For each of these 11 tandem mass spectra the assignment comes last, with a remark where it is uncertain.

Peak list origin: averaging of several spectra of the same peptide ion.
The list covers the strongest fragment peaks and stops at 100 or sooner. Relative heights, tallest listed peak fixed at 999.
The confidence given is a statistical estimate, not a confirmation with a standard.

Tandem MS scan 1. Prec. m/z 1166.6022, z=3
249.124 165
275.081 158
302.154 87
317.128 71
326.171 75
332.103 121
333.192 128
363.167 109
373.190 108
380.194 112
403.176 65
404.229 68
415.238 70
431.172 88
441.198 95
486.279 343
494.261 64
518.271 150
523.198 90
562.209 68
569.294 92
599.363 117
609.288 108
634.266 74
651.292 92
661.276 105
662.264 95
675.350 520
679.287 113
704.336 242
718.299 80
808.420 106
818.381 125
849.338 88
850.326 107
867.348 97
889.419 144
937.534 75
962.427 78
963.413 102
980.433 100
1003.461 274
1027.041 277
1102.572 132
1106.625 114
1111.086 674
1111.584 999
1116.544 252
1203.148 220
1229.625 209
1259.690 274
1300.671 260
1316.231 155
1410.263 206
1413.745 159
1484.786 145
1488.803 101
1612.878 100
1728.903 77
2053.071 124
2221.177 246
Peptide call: TFNC[Carbamidomethyl]GVGMIIALPAPEVDKALALLNANGENAWK
Confidence in the match: 0.99
Cleavages seen: 22 of 32; Protein's organism: Escherichia coli
Fragment matches: 249.124 b2 | 275.081 NC[Carbamidomethyl] internal | 302.154 GMI internal | 317.128 C[Carbamidomethyl]GV internal | 326.171 PEV internal | 332.103 NC[Carbamidomethyl]G internal | 333.192 y2 | 363.167 b3 | 404.229 y3 | 415.238 GMII internal | 431.172 NC[Carbamidomethyl]GV internal | 441.198 PEVD internal | 494.261 PAPEV internal | 518.271 y4 | 523.198 b4 | 562.209 b5-H2O | 569.294 PEVDK internal | 609.288 PAPEVD internal | 651.292 a6 | 661.276 b6-H2O | 662.264 b6-NH3 | 679.287 b6 | 704.336 y6 | 718.299 b7-H2O | 818.381 y7 | 849.338 b8-H2O | 850.326 b8-NH3 | 867.348 b8 | 889.419 y8 | 962.427 b9-H2O | 963.413 b9-NH3 | 980.433 b9 | 1003.461 y9 | 1027.041 y19++ | 1102.572 y21-NH3++ | 1111.086 y21++ | 1111.584 y21++ M+1 | 1116.544 y10 | 1203.148 y23++ | 1229.625 y11 | 1259.690 y24++ | 1300.671 y12 | 1316.231 y25++ | 1410.263 y27++ | 1413.745 y13 | 1484.786 y14 | 1612.878 y15 | 2053.071 y19 | 2221.177 y21

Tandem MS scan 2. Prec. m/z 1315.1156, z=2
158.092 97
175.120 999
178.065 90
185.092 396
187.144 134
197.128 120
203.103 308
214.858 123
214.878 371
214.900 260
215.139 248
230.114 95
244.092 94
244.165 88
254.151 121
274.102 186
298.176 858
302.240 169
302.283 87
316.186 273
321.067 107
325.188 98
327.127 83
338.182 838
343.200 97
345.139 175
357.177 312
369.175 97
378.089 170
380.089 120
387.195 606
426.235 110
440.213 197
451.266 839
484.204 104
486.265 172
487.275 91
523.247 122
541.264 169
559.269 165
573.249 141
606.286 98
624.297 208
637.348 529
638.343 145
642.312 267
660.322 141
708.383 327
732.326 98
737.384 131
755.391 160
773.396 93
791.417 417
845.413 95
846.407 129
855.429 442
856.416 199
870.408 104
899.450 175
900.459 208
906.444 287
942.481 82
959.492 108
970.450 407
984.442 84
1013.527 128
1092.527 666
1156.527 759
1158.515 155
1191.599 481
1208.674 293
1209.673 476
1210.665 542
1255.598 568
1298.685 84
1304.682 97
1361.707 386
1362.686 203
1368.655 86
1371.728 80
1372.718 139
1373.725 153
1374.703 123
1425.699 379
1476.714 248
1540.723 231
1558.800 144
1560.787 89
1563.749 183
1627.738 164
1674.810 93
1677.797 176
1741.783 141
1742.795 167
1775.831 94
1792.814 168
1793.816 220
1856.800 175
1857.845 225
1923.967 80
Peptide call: TTLAGDTLDNSN[Deamidated]GIVWDM[Oxidation]AWLYR
Confidence in the match: 0.99
Cleavages seen: 19 of 22; Protein's organism: Escherichia coli
Fragment matches: 158.092 y1-NH3 | 175.120 y1 | 185.092 b2-H2O | 187.144 TL-CO internal | 197.128 TL-H2O internal | 203.103 b2 | 215.139 TL internal | 244.092 AGD internal | 274.102 GDT internal | 298.176 b3-H2O | 316.186 b3 | 338.182 y2 | 343.200 TLAG internal | 345.139 AGDT internal | 357.177 LAGD internal | 426.235 b5-H2O | 451.266 y3 | 541.264 b6-H2O | 559.269 b6 | 637.348 y4 | 638.343 y4 M+1 | 642.312 b7-H2O | 660.322 b7 | 708.383 y5 | 755.391 b8-H2O | 773.396 b8 | 791.417 y6-CH4SO | 855.429 y6 | 870.408 b9-H2O | 906.444 y7-CH4SO | 970.450 y7 | 984.442 b10-H2O | 1092.527 y8-CH4SO | 1156.527 y8 | 1191.599 y9-CH4SO | 1255.598 y9 | 1304.682 y10-CH4SO | 1361.707 y11-CH4SO | 1368.655 y10 | 1425.699 y11 | 1476.714 y12-CH4SO | 1540.723 y12 | 1563.749 y13-CH4SO | 1627.738 y13 | 1677.797 y14-CH4SO | 1741.783 y14 | 1742.795 y14 M+1 | 1792.814 y15-CH4SO | 1793.816 y15-CH4SO M+1 | 1856.800 y15 | 1857.845 b18-CH4SO

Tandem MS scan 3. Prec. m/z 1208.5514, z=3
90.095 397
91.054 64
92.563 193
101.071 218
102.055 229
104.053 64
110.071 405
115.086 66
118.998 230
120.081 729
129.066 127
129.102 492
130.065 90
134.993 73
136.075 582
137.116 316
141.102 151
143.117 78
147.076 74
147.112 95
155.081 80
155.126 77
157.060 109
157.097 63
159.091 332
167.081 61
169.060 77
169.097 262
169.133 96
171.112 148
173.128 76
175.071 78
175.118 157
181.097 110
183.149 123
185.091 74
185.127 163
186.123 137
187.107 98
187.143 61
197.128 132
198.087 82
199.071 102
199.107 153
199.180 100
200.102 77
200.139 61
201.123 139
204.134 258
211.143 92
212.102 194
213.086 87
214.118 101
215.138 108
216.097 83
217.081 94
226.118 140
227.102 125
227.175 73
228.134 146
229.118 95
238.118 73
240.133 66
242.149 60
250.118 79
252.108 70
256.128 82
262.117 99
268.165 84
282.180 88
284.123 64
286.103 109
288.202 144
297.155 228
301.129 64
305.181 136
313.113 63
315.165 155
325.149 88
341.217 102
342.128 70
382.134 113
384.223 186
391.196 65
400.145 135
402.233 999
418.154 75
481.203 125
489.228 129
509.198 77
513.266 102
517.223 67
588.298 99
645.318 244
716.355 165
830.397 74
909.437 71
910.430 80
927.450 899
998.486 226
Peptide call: SSEGGVFNNAAQVWNHTFYWNCLAPNAGGEPTGK
Confidence in the match: 0.90
Cleavages seen: 13 of 33; Protein's organism: Escherichia coli
Fragment matches: 101.071 immonium Q | 102.055 immonium E | 110.071 immonium H | 120.081 immonium F | 129.066 AG internal | 129.102 y1-H2O | 136.075 immonium Y | 141.102 AP-CO internal | 147.076 a2 | 147.112 y1 | 157.060 b2-H2O | 157.097 GV internal | 159.091 immonium W | 169.097 AP internal | 171.112 PT-CO internal | 175.071 b2 | 181.097 PT-H2O internal | 185.127 LA internal | 186.123 y2-H2O | 187.107 y2-NH3 | 199.071 SE-H2O internal | 199.107 PT internal | 200.102 AQ internal | 200.139 QV-CO internal | 204.134 y2 | 212.102 PN internal | 214.118 GGV internal | 217.081 SE internal | 227.102 EP internal | 228.134 QV internal | 238.118 PTG-H2O internal | 252.108 NH internal | 256.128 PTG internal | 262.117 FN internal | 282.180 LAP internal | 284.123 GEP internal | 286.103 b3-H2O | 301.129 WN internal | 305.181 y3 | 384.223 y4-H2O | 400.145 b5-H2O | 402.233 y4 | 418.154 b5 | 489.228 a6 | 513.266 y5-H2O | 517.223 b6 | 588.298 y6 | 645.318 y7 | 716.355 y8 | 830.397 y9 | 909.437 y10-H2O | 910.430 y10-NH3 | 927.450 y10 | 998.486 y11

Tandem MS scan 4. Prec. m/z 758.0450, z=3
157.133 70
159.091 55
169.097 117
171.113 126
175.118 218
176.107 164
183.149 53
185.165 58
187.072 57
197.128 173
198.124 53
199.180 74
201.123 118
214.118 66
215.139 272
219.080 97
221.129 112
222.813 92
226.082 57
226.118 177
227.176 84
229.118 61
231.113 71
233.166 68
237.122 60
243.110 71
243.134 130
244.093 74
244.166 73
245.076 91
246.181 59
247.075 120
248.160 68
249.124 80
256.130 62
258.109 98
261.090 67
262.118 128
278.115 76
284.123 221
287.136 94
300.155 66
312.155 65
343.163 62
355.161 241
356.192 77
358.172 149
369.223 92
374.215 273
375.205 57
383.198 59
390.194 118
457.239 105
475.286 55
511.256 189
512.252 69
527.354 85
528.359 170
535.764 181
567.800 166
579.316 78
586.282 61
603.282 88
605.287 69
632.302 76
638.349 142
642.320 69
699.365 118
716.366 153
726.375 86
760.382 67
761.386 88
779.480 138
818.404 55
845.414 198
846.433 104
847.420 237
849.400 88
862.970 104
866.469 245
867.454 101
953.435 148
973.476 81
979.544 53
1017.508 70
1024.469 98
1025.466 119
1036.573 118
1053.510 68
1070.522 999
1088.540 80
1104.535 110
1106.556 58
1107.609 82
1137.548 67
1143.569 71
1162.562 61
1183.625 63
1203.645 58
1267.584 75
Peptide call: TGQAVELFN[Deamidated]QLPQELNDAQR
Confidence in the match: 0.99
Cleavages seen: 13 of 19; Protein's organism: Escherichia coli
Fragment matches: 175.118 y1 | 287.136 b3 | 300.155 AVE internal | 343.163 LND internal | 355.161 PQE internal | 356.192 GQAV internal | 358.172 b4 | 374.215 y3 | 457.239 b5 | 535.764 y9++ | 586.282 b6 | 603.282 y5 | 699.365 b7 | 716.366 y6 | 845.414 y7 | 846.433 b8 | 973.476 y8 | 1070.522 y9

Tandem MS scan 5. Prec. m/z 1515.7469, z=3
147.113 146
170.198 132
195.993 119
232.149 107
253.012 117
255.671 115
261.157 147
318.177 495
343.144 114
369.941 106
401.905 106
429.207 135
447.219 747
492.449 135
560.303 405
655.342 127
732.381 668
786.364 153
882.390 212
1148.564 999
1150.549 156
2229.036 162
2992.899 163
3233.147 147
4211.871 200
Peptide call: SVIGNSEMVAVTYEGFTTDLSVGNTVLVDDGLIGMEVTAIEGNK
Confidence in the match: 0.60
Fragment matches: 147.113 y1 | 261.157 y2 | 318.177 y3 | 429.207 y4-H2O | 447.219 y4 | 560.303 y5 | 732.381 y7 | 1148.564 y11

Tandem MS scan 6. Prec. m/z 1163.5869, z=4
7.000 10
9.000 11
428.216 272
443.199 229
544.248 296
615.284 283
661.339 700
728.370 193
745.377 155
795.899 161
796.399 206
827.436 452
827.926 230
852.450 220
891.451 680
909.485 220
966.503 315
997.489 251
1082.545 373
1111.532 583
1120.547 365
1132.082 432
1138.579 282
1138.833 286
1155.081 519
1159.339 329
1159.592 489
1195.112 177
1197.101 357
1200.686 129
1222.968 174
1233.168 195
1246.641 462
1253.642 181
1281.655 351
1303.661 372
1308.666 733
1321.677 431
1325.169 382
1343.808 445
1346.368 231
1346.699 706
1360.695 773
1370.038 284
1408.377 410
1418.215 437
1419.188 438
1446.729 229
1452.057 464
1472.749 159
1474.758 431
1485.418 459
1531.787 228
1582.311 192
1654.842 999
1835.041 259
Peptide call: TPVMDALWANRPHTLIDASGLEVGLPDRQMGNSEVGHVNLGAGR
Confidence in the match: 0.90
Cleavages seen: 18 of 43; Protein's organism: Escherichia coli
Fragment matches: 443.199 PVMD internal | 544.248 b5 | 615.284 b6 | 728.370 b7 | 745.377 b13++ | 795.899 b14++ | 796.399 b14++ M+1 | 852.450 b15++ | 891.451 y17++ | 966.503 b17++ | 997.489 y19++ | 1082.545 y21++ | 1132.082 y22++ | 1159.339 prec-NH3++++ | 1159.592 prec-NH3++++ M+1 | 1195.112 b22++ | 1222.968 y35+++ | 1246.641 y36+++ | 1281.655 y25++ | 1308.666 y37+++ | 1325.169 y26++ | 1346.368 y38+++ | 1346.699 y38+++ M+1 | 1360.695 y27++ | 1370.038 y39+++ | 1408.377 y40+++ | 1418.215 y28++ | 1452.057 y41+++ | 1474.758 y29++

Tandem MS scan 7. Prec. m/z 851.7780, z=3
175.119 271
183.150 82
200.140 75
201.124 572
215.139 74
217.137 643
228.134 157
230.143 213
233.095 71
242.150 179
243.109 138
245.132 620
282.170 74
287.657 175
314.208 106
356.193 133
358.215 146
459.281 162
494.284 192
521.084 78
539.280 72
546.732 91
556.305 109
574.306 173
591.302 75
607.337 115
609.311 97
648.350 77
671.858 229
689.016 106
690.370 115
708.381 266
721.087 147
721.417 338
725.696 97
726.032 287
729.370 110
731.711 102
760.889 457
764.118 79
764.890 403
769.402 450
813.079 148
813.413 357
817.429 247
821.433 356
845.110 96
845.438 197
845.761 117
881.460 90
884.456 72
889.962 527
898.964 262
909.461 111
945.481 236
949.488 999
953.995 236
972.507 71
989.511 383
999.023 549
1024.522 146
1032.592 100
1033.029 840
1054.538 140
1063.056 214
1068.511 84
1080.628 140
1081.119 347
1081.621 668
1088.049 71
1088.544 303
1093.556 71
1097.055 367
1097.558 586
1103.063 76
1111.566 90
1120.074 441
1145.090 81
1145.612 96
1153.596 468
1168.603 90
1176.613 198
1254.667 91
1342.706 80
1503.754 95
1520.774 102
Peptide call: TVIN[Deamidated]QVTYLPIASEVTDVN[Deamidated]RYR
Confidence in the match: 0.99
Cleavages seen: 12 of 21; Protein's organism: Escherichia coli
Fragment matches: 175.119 y1 | 201.124 b2 | 314.208 b3 | 494.284 y3 | 539.280 b5-H2O | 591.302 y4-H2O | 609.311 y4 | 708.381 y5 | 760.889 y13++ | 817.429 y14++ | 889.962 y15-H2O++ | 898.964 y15++ | 949.488 y16++ | 999.023 y17++ | 1054.538 y18-NH3++ | 1063.056 y18++ | 1111.566 y19-H2O++ | 1168.603 y20-NH3++ | 1503.754 y13-NH3 | 1520.774 y13

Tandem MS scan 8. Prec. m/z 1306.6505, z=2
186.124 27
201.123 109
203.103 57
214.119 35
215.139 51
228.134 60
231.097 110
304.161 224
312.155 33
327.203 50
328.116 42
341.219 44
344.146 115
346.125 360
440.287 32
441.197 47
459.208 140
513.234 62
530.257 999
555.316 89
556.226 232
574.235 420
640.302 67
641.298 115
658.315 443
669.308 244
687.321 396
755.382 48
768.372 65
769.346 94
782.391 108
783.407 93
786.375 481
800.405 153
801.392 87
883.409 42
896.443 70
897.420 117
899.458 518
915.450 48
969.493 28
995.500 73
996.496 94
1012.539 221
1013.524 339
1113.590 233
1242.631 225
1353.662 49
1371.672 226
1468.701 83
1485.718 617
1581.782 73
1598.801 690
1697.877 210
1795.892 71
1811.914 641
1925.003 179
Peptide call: TEDIDLIN[Deamidated]VINEETLLQQPEER
Confidence in the match: 0.99
Cleavages seen: 18 of 21; Protein's organism: Escherichia coli
Fragment matches: 203.103 a2 | 215.139 TL internal | 228.134 IN internal | 231.097 b2 | 304.161 y2 | 327.203 VIN internal | 328.116 b3-H2O | 344.146 DID internal | 346.125 b3 | 441.197 b4-H2O | 459.208 b4 | 513.234 y4-NH3 | 530.257 y4 | 556.226 b5-H2O | 574.235 b5 | 640.302 y5-H2O | 658.315 y5 | 669.308 b6-H2O | 687.321 b6 | 769.346 y6-NH3 | 782.391 b7-H2O | 783.407 b7-H2O M+1 | 786.375 y6 | 800.405 b7 | 897.420 b8-H2O | 899.458 y7 | 996.496 b9-H2O | 1012.539 y8 | 1113.590 y9 | 1242.631 y10 | 1371.672 y11 | 1468.701 y12-NH3 | 1485.718 y12 | 1581.782 y13-NH3 | 1598.801 y13 | 1697.877 y14

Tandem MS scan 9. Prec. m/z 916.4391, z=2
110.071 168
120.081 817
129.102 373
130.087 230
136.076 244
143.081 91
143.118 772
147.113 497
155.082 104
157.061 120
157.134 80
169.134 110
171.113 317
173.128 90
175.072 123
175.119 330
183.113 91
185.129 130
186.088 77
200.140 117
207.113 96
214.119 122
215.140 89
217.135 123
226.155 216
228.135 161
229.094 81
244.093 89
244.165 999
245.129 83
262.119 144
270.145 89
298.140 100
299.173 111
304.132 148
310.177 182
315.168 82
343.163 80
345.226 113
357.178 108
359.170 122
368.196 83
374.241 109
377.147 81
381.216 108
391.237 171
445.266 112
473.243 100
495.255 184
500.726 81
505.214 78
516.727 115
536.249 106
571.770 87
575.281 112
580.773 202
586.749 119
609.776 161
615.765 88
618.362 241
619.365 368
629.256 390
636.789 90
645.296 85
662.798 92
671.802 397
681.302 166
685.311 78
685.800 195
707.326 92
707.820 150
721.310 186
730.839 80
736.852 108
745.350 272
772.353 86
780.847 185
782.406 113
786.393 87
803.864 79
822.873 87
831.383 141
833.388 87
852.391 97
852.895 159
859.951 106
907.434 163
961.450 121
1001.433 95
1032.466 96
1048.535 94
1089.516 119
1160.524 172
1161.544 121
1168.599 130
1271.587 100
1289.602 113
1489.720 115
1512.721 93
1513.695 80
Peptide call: SSFN[Deamidated]NIN[Deamidated]ASISSINAYK
Confidence in the match: 0.45
Other possibilities: SSFNN[Deamidated]IN[Deamidated]ASISSINAYK, probability 0.40
Protein's organism: Escherichia coli
Fragment matches for the leading candidate: 120.081 immonium F | 129.102 y1-H2O | 130.087 y1-NH3 | 136.076 immonium Y | 147.113 y1 | 157.061 b2-H2O | 175.072 b2 | 304.132 b3-H2O | 310.177 y2 | 381.216 y3 | 495.255 y4 | 782.406 y7 | 907.434 prec-H2O++ | 1032.466 b10-H2O | 1168.599 y11

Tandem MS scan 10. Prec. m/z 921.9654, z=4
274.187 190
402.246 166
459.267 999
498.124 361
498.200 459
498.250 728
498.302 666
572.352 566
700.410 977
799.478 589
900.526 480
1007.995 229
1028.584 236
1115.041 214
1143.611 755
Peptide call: TTVNGGTVHFKGEVVNAAC[Carbamidomethyl]AVDAGSVDQTVQLGQVR
Confidence in the match: 0.90
Cleavages seen: 9 of 35; Protein's organism: Escherichia coli
Fragment matches: 274.187 y2 | 402.246 y3 | 459.267 y4 | 572.352 y5 | 700.410 y6 | 799.478 y7 | 900.526 y8 | 1028.584 y9 | 1143.611 y10

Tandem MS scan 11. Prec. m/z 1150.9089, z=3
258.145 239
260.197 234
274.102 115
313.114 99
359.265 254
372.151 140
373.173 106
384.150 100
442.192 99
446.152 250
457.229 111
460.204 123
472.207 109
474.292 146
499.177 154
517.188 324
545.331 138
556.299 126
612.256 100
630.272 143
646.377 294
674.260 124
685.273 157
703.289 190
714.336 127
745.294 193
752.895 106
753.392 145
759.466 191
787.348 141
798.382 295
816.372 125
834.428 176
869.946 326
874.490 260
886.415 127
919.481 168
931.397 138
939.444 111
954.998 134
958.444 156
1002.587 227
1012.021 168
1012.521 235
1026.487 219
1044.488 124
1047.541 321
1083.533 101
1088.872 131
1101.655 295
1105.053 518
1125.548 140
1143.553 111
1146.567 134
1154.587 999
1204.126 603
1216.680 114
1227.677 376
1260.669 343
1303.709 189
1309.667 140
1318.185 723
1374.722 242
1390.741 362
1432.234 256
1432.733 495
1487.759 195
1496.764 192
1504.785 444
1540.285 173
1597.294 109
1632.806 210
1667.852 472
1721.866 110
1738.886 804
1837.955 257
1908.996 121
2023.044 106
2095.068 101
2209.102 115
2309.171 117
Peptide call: SVAN[Deamidated]SQDIDLVVDANAVAYNSSDVKDITADVLK
Confidence in the match: 0.99
Cleavages seen: 30 of 32; Protein's organism: Escherichia coli
Fragment matches: 258.145 b3 | 260.197 y2 | 274.102 AN[Deamidated]S internal | 359.265 y3 | 372.151 DANA internal | 373.173 b4 | 442.192 b5-H2O | 446.152 N[Deamidated]SQD internal | 457.229 DIDL internal | 460.204 b5 | 472.207 QDID internal | 474.292 y4 | 545.331 y5 | 646.377 y6 | 685.273 b7-H2O | 703.289 b7 | 752.895 y14++ | 753.392 y14++ M+1 | 759.466 y7 | 816.372 b8 | 834.428 y15++ | 869.946 y16++ | 874.490 y8 | 919.481 y17++ | 931.397 b9 | 954.998 y18++ | 1002.587 y9 | 1012.021 y19++ | 1012.521 y19++ M+1 | 1044.488 b10 | 1047.541 y20++ | 1088.872 y31+++ | 1101.655 y10 | 1105.053 y21++ | 1125.548 b11-H2O | 1143.553 b11 | 1154.587 y22++ | 1204.126 y23++ | 1216.680 y11 | 1260.669 y24++ | 1303.709 y12 | 1309.667 y25-NH3++ | 1318.185 y25++ | 1374.722 y26++ | 1390.741 y13 | 1432.234 y27++ | 1432.733 y27++ M+1 | 1487.759 y14-NH3 | 1504.785 y14 | 1597.294 y30++ | 1632.806 y31++ | 1667.852 y15 | 1721.866 y16-NH3 | 1738.886 y16 | 1837.955 y17 | 1908.996 y18 | 2023.044 y19 | 2209.102 y21

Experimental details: The specimen is from Escherichia coli. MS/MS fragmentation: HCD.